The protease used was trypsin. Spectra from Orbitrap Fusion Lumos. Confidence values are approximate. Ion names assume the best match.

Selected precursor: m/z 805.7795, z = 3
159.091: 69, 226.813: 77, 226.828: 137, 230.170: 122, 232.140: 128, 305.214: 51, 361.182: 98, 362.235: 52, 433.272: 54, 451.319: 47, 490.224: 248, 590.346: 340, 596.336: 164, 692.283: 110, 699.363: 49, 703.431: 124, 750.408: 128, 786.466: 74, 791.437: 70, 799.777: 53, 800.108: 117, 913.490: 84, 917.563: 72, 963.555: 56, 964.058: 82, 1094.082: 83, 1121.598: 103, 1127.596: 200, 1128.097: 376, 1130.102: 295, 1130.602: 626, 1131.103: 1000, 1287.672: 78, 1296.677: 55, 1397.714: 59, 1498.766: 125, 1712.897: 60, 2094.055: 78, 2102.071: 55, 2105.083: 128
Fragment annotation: 232.140 is y(2); 305.214 is intact tag; 361.182 is y(3); 362.235 is b(1); 490.224 is y(4); 590.346 is b(3); 692.283 is y(6); 699.363 is y(10)++; 703.431 is b(4); 786.466 is b(5)-H2O; 799.777 is prec-H2O+++; 800.108 is prec-NH3+++; 913.490 is y(14)++; 917.563 is b(6); 963.555 is b(13)++; 964.058 is b(13)++ isotope; 1296.677 is y(9); 1397.714 is y(10); 1498.766 is y(11); 1712.897 is y(13)
Candidate: (tmtpro)-GLDITITTTAK(tmtpro)SDEEGR - 99%
Calculated monoisotopic mass: 2414.3150 Da
Intensity explained: 34%
Backbone bonds with an ion: 10 of 16
Neutral mass: 2414.317 Da